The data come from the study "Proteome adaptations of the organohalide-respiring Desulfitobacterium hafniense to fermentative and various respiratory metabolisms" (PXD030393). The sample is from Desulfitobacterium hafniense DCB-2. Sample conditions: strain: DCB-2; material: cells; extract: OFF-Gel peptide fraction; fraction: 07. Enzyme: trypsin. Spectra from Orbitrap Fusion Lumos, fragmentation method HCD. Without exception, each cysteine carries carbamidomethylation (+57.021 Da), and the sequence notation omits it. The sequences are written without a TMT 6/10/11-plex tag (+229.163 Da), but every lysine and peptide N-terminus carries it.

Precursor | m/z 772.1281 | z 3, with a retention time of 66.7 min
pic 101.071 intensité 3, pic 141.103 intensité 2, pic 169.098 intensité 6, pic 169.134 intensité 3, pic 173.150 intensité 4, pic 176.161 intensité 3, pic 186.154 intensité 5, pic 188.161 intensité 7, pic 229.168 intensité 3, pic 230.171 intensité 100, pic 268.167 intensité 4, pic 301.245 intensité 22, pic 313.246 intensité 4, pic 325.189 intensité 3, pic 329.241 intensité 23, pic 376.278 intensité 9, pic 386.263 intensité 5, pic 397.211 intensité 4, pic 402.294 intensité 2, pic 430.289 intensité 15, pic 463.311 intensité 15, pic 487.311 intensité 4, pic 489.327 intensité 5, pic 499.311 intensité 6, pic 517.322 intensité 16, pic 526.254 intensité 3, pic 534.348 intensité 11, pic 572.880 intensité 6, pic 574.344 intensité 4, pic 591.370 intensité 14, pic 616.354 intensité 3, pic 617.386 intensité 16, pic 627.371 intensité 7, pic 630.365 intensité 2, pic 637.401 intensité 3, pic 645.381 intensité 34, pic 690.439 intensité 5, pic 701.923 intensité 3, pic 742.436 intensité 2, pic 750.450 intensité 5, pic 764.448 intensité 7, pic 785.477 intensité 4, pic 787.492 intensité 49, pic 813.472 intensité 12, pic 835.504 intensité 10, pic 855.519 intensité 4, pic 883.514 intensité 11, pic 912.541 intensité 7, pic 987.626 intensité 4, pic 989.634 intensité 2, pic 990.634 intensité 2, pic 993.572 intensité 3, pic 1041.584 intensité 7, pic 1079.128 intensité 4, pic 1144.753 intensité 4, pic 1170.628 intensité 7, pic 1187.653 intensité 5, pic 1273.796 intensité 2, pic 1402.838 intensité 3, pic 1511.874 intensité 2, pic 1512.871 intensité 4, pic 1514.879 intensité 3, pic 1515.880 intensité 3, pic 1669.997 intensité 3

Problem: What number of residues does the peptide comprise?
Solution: 15 residues.

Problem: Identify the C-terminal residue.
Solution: Residue: lysine (K).

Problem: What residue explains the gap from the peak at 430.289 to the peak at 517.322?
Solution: Observed 87.033, residue mass 87.032, matched to serine (S).

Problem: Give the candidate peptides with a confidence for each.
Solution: VTSQPAVEEKPVQSK (confidence 99%)

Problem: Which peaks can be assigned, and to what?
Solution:
  230.171 whole tag
  787.492 y5
  645.381 b4
  329.241 b1
  301.245 a1
  617.386 a4
  517.322 b3
  430.289 b2
  463.311 y2
  591.370 y3
  813.472 b6
  883.514 PAVEEK internal
  835.504 y11 2+
  376.278 y1
  1170.628 b9
  912.541 b7
  1041.584 b8
  627.371 b4-H2O
  764.448 b10 2+
  499.311 b3-H2O
  572.880 y6 2+
  169.098 PA internal
  690.439 y4
  489.327 a3
  574.344 y3-NH3
  487.311 EK internal
  268.167 PAV internal
  397.211 PAVE internal
  1144.753 y6
  785.477 a6
  1402.838 y8
  616.354 EEK internal
  637.401 y7 2+
  526.254 PAVEE internal
  701.923 y8 2+
  1669.997 y11
  993.572 y14 2+
  101.071 imm Q
  325.189 PVQ internal
  742.436 b5
  141.103 PA-CO internal
  1273.796 y7
  402.294 a2

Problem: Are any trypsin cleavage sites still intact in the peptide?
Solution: No missed cleavages.

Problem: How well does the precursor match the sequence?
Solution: Compared with the calculated m/z (772.1244), the error amounts to +4.8 ppm.

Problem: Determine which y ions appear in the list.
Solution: y1, y2, y3, y4, y5, y6, y7, y8, y11 and y14.

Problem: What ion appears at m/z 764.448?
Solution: The ion b10 2+ gives the peak at m/z 764.448; it corresponds to the first 10 residues (VTSQPAVEEK), charge 2+.